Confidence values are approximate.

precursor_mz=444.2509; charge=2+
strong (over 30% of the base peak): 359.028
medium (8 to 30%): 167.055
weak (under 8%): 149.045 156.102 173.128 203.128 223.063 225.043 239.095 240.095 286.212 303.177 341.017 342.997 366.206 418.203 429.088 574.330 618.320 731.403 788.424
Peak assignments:
y2+ +QR 303.18
y3+ +D 418.20
y4+ +K(lac) 618.32
y5+ +L 731.40
y5++ 366.21
y6+ +G 788.42
Likeliest peptide: VGLK(lac)DQR
How sure: tentative, 40%
Competing matches: none
Observed mass: 886.487 Da

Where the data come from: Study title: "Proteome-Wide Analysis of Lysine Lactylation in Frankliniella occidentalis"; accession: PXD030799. This one is from Frankliniella sp. BIOUG14947-G11. Enzyme used for proteolysis: trypsin. These are HCD spectra acquired on Q Exactive HF.